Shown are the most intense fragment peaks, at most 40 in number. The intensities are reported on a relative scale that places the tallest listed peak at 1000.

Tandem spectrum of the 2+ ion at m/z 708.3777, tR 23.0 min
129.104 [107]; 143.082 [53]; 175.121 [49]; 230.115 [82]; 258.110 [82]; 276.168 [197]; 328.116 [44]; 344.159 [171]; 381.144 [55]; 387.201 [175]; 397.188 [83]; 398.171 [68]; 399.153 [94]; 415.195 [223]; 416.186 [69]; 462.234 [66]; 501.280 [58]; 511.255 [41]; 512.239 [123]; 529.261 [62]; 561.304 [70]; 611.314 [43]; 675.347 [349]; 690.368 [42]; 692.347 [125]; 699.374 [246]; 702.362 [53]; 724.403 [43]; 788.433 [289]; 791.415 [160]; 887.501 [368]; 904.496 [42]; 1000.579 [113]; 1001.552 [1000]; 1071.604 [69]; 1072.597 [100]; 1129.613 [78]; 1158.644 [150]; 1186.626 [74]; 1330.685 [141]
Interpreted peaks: 175.12 y1; 561.30 y5; 675.35 y7; 788.43 y8; 887.50 y9; 1000.58 y10; 1071.60 y11; 1158.64 y12; 258.11 b2; 416.19 b4; 529.26 b5; 328.12 b3-NH3; 398.17 b4-H2O; 399.15 b4-NH3; 511.26 b5-H2O; 512.24 b5-NH3; 611.31 b6-NH3; 724.40 b7-NH3; 230.12 a2; 699.37 precursor-H2O++
Candidate: QESAIVIGGETVGR
Posterior probability: 0.90
Calculated monoisotopic mass: 1414.7416 Da
Mass error: -0.5 ppm
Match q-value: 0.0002
Neutral mass: 1414.741 Da

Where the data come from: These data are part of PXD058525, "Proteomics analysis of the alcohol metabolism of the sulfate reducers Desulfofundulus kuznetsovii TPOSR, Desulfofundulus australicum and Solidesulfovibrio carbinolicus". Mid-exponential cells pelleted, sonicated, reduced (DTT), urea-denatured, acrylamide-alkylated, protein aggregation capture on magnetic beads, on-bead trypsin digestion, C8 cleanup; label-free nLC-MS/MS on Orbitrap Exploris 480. Sample conditions: material: cells; genotype: wild type; treatment: electron donor: ethanol; dose: 20 mM; medium: sulfate basal medium with cobalt and vitamin B12; time: mid-exponential phase. The proteins had been digested by trypsin. The instrument in this experiment was Orbitrap Exploris 480; ions were fragmented by HCD.